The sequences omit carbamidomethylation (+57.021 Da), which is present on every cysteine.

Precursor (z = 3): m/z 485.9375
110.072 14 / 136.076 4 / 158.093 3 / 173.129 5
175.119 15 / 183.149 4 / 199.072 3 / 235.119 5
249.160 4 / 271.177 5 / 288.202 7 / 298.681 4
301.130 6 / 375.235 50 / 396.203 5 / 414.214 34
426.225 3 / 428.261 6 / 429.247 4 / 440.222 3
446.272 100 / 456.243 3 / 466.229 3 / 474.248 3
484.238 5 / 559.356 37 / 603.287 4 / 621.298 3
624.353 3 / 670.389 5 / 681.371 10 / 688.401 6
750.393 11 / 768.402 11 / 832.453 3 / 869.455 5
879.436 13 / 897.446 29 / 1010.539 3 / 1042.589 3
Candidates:
1. LYHPLGSELASIR (99%)
Modified residues: none
Explained intensity: 92%
Cleavages seen: 9 of 12
Protein match: Plasmalemma vesicle-associated protein (PLVAP, Q9BX97)
Observed mass: 1454.791 Da
Fragment annotation: 110.072 is imm H, 136.076 is imm Y, 158.093 is y1-NH3, 175.119 is y1, 235.119 is internal HP, 249.160 is a2, 271.177 is y2-NH3, 288.202 is y2, 301.130 is internal YH, 375.235 is y3, 396.203 is b3-H2O, 414.214 is b3, 428.261 is y4-H2O, 429.247 is y4-NH3, 440.222 is b8-H2O²⁺, 446.272 is y4, 484.238 is internal PLGSE, 559.356 is y5, 624.353 is b5, 670.389 is y6-H2O, 681.371 is b6, 688.401 is y6, 750.393 is b7-H2O, 768.402 is b7, 832.453 is y8, 869.455 is a8, 879.436 is b8-H2O, 897.446 is b8, 1010.539 is b9, 1042.589 is y10

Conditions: Species of origin: Homo sapiens. Ion dissociation was performed by HCD.